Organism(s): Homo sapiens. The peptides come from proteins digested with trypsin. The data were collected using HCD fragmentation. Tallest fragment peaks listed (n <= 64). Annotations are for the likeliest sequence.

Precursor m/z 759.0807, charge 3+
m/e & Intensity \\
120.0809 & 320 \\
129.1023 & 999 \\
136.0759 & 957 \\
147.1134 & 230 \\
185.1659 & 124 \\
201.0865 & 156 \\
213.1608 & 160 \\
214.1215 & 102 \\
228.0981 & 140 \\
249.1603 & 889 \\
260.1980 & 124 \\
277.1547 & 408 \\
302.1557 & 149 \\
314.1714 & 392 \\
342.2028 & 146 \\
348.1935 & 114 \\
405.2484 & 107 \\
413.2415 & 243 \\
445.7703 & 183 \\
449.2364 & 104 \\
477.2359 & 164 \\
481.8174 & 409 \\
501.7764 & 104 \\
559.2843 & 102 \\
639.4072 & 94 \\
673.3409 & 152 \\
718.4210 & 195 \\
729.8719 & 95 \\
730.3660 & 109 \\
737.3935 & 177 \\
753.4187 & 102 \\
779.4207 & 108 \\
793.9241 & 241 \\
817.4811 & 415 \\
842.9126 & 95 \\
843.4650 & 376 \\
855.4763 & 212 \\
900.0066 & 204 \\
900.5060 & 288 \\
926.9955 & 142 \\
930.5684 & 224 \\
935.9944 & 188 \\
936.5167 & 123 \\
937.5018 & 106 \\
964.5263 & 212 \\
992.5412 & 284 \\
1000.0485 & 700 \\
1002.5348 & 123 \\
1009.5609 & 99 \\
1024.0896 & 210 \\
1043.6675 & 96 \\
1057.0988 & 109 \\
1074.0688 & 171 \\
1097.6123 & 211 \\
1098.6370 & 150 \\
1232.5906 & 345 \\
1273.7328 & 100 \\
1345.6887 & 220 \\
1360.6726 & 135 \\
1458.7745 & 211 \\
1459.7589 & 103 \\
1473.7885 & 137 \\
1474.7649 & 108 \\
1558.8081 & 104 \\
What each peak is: {"immonium F": 120.0809, "y(1)-H2O": 129.1023, "immonium Y": 136.0759, "y(1)": 147.1134, "y(2)": 260.1980, "int(LAE)": 314.1714, "int(EIV)": 342.2028, "int(YLA)": 348.1935, "b(3)": 405.2484, "int(AEIV)": 413.2415, "int(YLAE)": 477.2359, "y(8)++": 501.7764, "y(9)++": 559.2843, "y(11)++": 673.3409, "b(6)": 718.4210, "y(12)++": 729.8719, "precursor-NH3+++": 753.4187, "y(13)++": 779.4207, "b(7)": 817.4811, "y(7)": 855.4763, "y(16)-H2O++": 926.9955, "b(8)": 930.5684, "y(16)++": 935.9944, "y(17)++": 992.5412, "y(8)": 1002.5348, "b(9)": 1043.6675, "y(18)++": 1074.0688, "y(10)": 1232.5906, "y(11)": 1345.6887, "y(12)": 1458.7745}
Interpretation: KYLAEIVLIDDFSNKEHLK (99%)
Mods: none | Protein: N-acetylgalactosaminyltransferase 7 (GALNT7, Q86SF2) | Organism: Homo sapiens | Neutral mass: 2274.220 Da